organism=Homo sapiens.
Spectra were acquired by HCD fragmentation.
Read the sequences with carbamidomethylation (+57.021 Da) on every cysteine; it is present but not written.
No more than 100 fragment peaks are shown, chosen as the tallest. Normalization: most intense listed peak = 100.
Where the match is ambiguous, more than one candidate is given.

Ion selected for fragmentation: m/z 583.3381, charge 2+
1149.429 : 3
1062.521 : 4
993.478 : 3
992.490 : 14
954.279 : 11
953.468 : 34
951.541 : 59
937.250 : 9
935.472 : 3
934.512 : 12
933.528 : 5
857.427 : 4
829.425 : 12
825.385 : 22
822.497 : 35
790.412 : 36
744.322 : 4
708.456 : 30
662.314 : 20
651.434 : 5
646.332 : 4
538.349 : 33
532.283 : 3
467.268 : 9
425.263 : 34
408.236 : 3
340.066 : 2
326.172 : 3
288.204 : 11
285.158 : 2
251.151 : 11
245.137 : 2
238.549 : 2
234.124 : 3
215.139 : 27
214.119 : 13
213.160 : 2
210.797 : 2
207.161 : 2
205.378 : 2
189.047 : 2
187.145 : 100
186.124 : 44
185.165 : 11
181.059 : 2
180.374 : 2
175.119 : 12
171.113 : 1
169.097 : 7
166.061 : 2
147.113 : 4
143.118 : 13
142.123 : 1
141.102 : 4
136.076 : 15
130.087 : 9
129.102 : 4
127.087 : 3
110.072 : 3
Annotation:
* 187.145 = a2
* 951.541 = y8
* 822.497 = y7
* 425.263 = y3
* 538.349 = y4
* 708.456 = y6
* 215.139 = b2
* 143.118 = internal-GL-28
* 934.512 = y8-17
* 175.119 = y1
* 251.151 = internal-IH
* 288.204 = y2
* 467.268 = y8-18^2+
* 933.528 = y8-18
* 651.434 = y5
* 408.236 = y3-17
* 110.072 = imm(H)
* 326.172 = b3-18
* 285.158 = internal-NGL
* 171.113 = internal-GL
Possible sequences:
1. TLENGLIHLR, firm
Mods: none
Molecular formula: C51H88N16O15
Theoretical neutral mass: 1164.6615 Da
Mass error: +0.1 ppm
Explained intensity: 56%
Bond coverage: 8 of 9
Taxon: Homo sapiens
Order taken from the database: T1-L2